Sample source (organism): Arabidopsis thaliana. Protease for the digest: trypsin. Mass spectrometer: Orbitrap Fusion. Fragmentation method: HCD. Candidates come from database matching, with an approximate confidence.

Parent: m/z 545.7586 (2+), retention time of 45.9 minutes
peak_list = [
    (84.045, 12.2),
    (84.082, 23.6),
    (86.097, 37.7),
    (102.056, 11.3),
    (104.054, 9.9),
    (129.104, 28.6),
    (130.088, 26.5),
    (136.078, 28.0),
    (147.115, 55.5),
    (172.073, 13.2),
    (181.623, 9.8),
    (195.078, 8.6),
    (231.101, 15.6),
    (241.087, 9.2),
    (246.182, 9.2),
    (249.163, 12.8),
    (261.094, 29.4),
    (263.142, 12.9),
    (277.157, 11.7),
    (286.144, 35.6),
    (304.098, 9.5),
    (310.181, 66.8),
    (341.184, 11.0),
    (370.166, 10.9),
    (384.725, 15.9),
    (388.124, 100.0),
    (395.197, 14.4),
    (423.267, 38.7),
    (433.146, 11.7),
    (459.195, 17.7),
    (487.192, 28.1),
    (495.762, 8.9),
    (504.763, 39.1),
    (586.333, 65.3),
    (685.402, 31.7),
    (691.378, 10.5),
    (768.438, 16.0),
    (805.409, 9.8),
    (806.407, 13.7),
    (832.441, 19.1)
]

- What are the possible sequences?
  EEM[Oxidation]VYLYK
ID confidence: confident, 99%

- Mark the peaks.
  147.115 = y1, 310.181 = y2, 423.267 = y3, 586.333 = y4, 685.402 = y5, 832.441 = y6, 129.104 = y1-H2O, 130.088 = y1-NH3, 768.438 = y6-CH4SO, 241.087 = b2-H2O, 388.124 = b3-H2O, 487.192 = b4-H2O, 102.056 = a1, 231.101 = a2, 249.163 = int(YL-CO), 263.142 = int(VY), 277.157 = int(YL), 84.045 = immonium E-H2O, 84.082 = immonium K-NH3, 86.097 = immonium L/I, 104.054 = immonium M, 136.078 = immonium Y

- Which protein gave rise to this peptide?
  Nucleic acid-binding protein (MGN6.19, F4JXC2), residues 324 to 331; number of other genes with the same peptide: 4.

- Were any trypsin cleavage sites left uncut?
  Zero missed sites.

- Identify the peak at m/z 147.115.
  You are looking at y1 at m/z 147.115, which corresponds to the last residue (K), charge 1+.